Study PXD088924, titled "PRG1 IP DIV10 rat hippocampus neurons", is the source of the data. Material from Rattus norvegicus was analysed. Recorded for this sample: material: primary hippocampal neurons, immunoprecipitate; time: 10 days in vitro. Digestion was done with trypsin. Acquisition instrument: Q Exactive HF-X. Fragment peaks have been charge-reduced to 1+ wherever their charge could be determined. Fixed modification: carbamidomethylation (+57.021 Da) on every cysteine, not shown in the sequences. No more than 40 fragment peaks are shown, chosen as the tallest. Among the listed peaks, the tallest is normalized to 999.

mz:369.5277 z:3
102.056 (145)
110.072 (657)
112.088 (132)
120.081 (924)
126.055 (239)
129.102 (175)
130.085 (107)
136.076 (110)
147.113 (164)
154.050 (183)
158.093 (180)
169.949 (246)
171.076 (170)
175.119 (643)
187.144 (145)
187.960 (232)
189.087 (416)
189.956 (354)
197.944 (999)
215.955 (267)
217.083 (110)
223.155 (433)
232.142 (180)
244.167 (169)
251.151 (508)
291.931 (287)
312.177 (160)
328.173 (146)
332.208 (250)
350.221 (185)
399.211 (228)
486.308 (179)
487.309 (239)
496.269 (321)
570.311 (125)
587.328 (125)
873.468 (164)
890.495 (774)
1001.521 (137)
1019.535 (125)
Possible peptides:
- SEFRQNLGR	confident
Mods: none | Mass error: -1.4 ppm | Intensity explained: 38% | Backbone bonds with an ion: 5 of 8 | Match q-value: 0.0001 | Order not shown by the fragments: F3-R4, Q5-L7
Identified fragments: {"102.06": "Imm-E", "112.09": "Imm-R-NH3", "120.08": "Imm-F", "158.09": "y1-NH3", "175.12": "y1", "189.09": "a2", "217.08": "b2", "232.14": "y2", "399.21": "internal-RQN", "587.33": "y5", "873.47": "y7-NH3", "890.50": "y7", "1001.52": "y8-H2O", "1019.54": "y8"}